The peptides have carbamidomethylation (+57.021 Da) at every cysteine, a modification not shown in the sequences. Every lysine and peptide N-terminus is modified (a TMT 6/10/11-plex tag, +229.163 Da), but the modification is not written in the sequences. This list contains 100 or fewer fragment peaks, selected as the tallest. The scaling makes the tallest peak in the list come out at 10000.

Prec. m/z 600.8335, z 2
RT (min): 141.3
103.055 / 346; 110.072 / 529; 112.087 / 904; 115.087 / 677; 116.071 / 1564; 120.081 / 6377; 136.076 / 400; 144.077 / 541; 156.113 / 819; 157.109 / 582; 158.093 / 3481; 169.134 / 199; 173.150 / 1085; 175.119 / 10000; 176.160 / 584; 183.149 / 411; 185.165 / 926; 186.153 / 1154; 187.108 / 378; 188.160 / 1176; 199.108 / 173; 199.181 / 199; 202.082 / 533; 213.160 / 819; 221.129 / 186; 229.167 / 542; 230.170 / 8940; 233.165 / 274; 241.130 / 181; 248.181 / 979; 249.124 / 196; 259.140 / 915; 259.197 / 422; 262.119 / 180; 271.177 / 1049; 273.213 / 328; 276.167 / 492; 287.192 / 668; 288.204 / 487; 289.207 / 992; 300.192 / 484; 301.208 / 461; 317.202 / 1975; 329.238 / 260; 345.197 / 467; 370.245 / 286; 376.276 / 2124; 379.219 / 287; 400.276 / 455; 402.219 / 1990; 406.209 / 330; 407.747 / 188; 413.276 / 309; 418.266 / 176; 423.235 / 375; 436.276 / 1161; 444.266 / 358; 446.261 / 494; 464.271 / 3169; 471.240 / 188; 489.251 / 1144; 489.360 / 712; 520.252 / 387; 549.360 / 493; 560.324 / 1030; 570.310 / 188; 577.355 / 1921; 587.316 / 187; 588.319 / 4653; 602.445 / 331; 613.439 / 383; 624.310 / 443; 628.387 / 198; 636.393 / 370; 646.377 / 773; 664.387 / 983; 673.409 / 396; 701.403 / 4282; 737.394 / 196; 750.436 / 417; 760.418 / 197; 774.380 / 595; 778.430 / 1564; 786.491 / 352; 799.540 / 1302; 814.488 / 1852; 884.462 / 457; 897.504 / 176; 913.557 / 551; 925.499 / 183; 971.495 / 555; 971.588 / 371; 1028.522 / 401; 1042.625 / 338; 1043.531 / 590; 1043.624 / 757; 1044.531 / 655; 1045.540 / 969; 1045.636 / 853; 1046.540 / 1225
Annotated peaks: y1 at 175.119 | y2 at 276.167 | y3 at 423.235 | y5 at 624.310 | y6 at 737.394 | y7 at 884.462 | b1 at 317.202 | b2 at 464.271 | b3 at 577.355 | b4 at 664.387 | b5 at 778.430 | b6 at 925.499 | y1-H2O at 157.109 | y1-NH3 at 158.093 | y2-NH3 at 259.140 | y3-NH3 at 406.209 | y4-NH3 at 520.252 | b2-H2O at 446.261 | b4-H2O at 646.377 | b5-H2O at 760.418 | a1 at 289.207 | a2 at 436.276 | a3 at 549.360 | a4 at 636.393 | a5 at 750.436 | a6 at 897.504 | imm(R-NH3) at 112.087 | imm(F) at 120.081 | whole tag at 230.170
Assignment: SFLSNFTR (very high, 99%)
Modified residues: only the fixed ones | Molecular formula: C52[13C]4H86N13[15N]O15 | Monoisotopic mass: 1199.6502 Da | Precursor error: +1.9 ppm | Share of listed intensity explained: 49% | Bonds covered: 7 of 7 | Protein: Tudor domain-containing protein (EMIHUDRAFT_452958, R1BI48) | Residues: 464-471 | Observed mass: 1199.652 Da | Order not shown by the fragments: none
Likely co-fragmented peptide: GDSVIIVLR [z=2] - y2 at 288.204 | b2 at 402.219 | b3 at 489.251 | b4 at 588.319 | y5 at 613.439 | b5 at 701.403 | y7 at 799.540 | b6 at 814.488 | b7 at 913.557

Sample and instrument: This one is from Emiliania huxleyi. The proteins had been digested by trypsin. Mass spectrometer Q Exactive HF, fragmentation HCD.